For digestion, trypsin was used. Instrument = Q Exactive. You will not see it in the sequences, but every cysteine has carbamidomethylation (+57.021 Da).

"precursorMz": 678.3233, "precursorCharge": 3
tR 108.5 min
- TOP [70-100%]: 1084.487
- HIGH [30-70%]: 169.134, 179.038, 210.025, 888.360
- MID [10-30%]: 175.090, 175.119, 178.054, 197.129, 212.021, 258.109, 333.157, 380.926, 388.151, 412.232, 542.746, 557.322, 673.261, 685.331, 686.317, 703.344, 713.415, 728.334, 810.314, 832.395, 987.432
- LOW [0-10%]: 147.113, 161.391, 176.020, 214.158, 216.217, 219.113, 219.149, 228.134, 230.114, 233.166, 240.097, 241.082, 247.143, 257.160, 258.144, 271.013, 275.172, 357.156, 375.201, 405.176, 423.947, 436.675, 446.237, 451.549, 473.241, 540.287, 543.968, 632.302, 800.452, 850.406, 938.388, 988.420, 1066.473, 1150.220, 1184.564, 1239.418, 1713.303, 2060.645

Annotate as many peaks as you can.
y1	147.113
VP-CO internal	169.134
VP internal	197.129
AF internal	219.113
FV-CO internal	219.149
LN internal	228.134
a2	230.114
b2-H2O	240.097
b2-NH3	241.082
FV internal	247.143
y2-H2O	257.160
b2	258.109
y2-NH3	258.144
y2	275.172
NAF internal	333.157
FLN internal	375.201
b3-NH3	388.151
b3	405.176
y3	412.232
FLNA internal	446.237
y9++	542.746
b5	632.302
PVCSND internal	673.261
b6-H2O	685.331
b6-NH3	686.317
b6	703.344
y6	728.334
b7-H2O	832.395
b7	850.406
y7	888.360
y8	987.432
y9-H2O	1066.473
y9	1084.487

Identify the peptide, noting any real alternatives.
QEFLNAFVPVCSNDHQK
Reliability: confident, 99%

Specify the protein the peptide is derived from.
Uncharacterized protein (LtaPh_1612200, A0A640KCQ4, Leishmania tarentolae), residues 1409 to 1425.

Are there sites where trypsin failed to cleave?
No, none.